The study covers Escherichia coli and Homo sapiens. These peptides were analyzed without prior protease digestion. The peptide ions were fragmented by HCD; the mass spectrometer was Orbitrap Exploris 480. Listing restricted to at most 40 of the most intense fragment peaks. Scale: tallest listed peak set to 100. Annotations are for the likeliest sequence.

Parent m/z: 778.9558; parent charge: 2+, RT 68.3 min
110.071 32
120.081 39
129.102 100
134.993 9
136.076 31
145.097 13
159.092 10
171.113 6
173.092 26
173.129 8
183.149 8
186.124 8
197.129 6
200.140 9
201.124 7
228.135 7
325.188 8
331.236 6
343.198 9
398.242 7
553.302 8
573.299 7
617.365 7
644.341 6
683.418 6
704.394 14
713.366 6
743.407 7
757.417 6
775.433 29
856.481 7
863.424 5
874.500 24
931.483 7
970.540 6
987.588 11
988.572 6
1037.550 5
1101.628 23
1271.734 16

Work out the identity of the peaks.
- 331.236: y3 +KAL
- 617.365: y7
- 704.394: y8 +S
- 775.433: y9 +A
- 874.500: y10 +V
- 987.588: y11 +L
- 1101.628: y12 +N
- 1271.734: y14 +GL
- 173.092: b2 +TA
- 343.198: b4 +LG
- 757.417: y9-18
- 325.188: b4-18
- 553.302: b6-17
- 145.097: a2
- 171.113: int LG
- 200.140: int AK
- 228.135: int LN
- 398.242: int LGLN

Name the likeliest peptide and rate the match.
TALGLNLVASGGTAKAL (confidence 99%)

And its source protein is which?
Bifunctional purine biosynthesis protein ATIC (ATIC, P31939, Homo sapiens), residues 25 to 41.

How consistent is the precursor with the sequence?
The m/z calculates to 778.9540, so the error is +2.4 ppm.

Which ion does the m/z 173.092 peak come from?
mz=173.092; ion=b2; description=the first 2 residues (TA), charge 1+